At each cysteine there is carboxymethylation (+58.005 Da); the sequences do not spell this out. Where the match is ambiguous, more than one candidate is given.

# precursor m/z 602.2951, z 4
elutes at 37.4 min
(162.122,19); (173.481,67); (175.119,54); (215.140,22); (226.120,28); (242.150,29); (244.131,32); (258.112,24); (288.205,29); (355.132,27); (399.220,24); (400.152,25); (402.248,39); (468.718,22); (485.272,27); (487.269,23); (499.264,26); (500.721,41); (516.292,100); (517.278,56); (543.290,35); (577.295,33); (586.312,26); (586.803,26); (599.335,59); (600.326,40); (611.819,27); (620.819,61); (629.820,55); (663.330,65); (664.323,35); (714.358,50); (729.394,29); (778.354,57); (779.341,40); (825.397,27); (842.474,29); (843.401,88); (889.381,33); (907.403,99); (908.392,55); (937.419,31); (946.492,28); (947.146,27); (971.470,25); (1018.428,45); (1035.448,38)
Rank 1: DKN(deam)KLEIQNSSIQEDM(ox)NNLR (0.60); DKNKLEIQN(deam)SSIQEDM(ox)NNLR (0.25); DKNKLEIQ(deam)NSSIQEDM(ox)NNLR (0.05)
The fragments leave the site open.
Observed mass: 2405.151 Da
Peak identities (first sequence): [(175.119, "y(1)"), (288.205, "y(2)"), (402.248, "y(3)"), (516.292, "y(4)"), (663.330, "y(5)"), (778.354, "y(6)"), (907.403, "y(7)"), (1035.448, "y(8)"), (244.131, "b(2)"), (600.326, "b(5)"), (729.394, "b(6)"), (842.474, "b(7)"), (586.312, "b(10)(2+)"), (629.820, "b(11)(2+)"), (499.264, "y(4)-NH3"), (714.358, "y(6)-CH4SO"), (843.401, "y(7)-CH4SO"), (889.381, "y(7)-H2O"), (1018.428, "y(8)-NH3"), (226.120, "b(2)-H2O"), (577.295, "b(10)-H2O(2+)"), (620.819, "b(11)-H2O(2+)"), (937.419, "b(16)-NH3(2+)"), (242.150, "internal IQ"), (258.112, "internal QE")]

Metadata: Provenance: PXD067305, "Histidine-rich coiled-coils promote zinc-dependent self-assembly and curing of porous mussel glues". Sample organism: Mytilus edulis. The study examines a histidine-rich mussel foot protein (mefp-12) and its role in zinc-dependent assembly and curing of mussel adhesive plaques. Gel bands of mussel glue proteins were analysed by proteomics to identify proteins. For digestion, trypsin was used. The instrument in this experiment was Orbitrap Fusion.